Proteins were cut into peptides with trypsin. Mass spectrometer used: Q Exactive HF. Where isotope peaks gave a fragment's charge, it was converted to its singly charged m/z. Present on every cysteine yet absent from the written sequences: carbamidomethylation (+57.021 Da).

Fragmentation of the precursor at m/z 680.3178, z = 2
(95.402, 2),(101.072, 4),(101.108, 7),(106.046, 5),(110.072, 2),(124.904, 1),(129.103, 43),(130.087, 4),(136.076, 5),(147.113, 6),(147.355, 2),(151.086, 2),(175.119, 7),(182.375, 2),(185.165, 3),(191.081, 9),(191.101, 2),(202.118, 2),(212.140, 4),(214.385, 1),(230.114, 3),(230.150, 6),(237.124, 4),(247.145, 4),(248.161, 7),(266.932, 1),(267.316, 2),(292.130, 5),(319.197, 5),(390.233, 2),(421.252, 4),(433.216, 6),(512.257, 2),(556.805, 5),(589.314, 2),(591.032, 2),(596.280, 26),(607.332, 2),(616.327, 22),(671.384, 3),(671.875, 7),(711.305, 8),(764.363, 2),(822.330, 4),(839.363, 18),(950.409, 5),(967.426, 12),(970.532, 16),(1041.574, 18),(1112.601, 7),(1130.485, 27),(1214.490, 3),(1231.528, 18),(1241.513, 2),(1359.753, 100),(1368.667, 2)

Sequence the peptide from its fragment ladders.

Precursor at m/z 680.3178 and 2+, hence neutral mass 1358.621 Da.

y ions, from the C-terminus, starting at water plus a proton (19.018):
y1 175.119: +156.101 = R
y ion 433.216: +258.097 = possibly E + E
y ion 596.280: +163.064 = Y
y ion 711.305: +115.025 = D
y ion 839.363: +128.058 = Q
y ion 967.426: +128.063 = Q
y ion 1130.485: +163.059 = Y
y ion 1231.528: +101.043 = T
Remaining mass between the last y ion and MH+: 128.10 = K

The b ladder begins at 1.007 (a proton) and is read from the N-terminus:
b2 230.150: +229.143 = a gap that may be K + T (this step gives no order)
b ion 764.363: +534.213 = a gap, not read here

These steps get as far as KTYQQDY{258.097}R, leaving the gaps open.

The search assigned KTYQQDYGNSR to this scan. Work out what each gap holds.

GNS weighs 258.096, for the gap of 258.097.
Total: 1358.621 Da calculated, 1358.621 Da from the precursor.

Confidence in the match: 0.99
Interpreted peaks:
175.119 y1
433.216 y4
596.280 y5
711.305 y6
839.363 y7
967.426 y8
1130.485 y9
1231.528 y10
230.150 b2
764.363 b6
822.330 y7-NH3
950.409 y8-NH3
212.140 b2-H2O
101.108 a1
101.072 imm(Q)
136.076 imm(Y)